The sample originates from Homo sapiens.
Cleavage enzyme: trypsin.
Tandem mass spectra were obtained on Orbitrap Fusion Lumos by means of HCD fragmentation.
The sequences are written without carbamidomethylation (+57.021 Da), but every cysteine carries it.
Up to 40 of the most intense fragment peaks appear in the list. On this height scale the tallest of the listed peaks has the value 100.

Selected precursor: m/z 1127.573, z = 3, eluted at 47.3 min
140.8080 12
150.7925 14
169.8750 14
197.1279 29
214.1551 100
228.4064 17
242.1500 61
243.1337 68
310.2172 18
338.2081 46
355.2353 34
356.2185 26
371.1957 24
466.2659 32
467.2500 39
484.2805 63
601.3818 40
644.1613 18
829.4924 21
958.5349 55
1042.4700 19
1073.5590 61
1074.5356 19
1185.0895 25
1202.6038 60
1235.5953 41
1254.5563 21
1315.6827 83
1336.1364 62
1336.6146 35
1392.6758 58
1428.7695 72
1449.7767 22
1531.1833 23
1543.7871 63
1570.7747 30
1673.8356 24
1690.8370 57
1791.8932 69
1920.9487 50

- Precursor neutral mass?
  Multiplying (m/z − 1.00728) by 3 gives a neutral mass of 3379.697 Da.

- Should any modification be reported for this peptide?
  No, none.

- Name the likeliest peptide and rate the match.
  QILEILNSTGVEYETFDILEDEEVRQGLK
Estimated probability: 99%

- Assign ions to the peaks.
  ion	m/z
a2	214.1551
b2	242.1500
internal-LE	243.1337
b3-NH3	338.2081
b3	355.2353
internal-ILE	356.2185
b4-H2O	466.2659
b4-NH3	467.2500
b4	484.2805
y5	601.3818
y7	829.4924
y8	958.5349
y9	1073.5590
y20(2+)	1185.0895
y10	1202.6038
y21(2+)	1235.5953
y11	1315.6827
y23(2+)	1336.1364
y24(2+)	1392.6758
y12	1428.7695
y13	1543.7871
b15-NH3	1673.8356
b15	1690.8370
y15	1791.8932
y16	1920.9487

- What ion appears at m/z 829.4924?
  m/z 829.4924 is y7: the last 7 residues (EVRQGLK), charge 1+.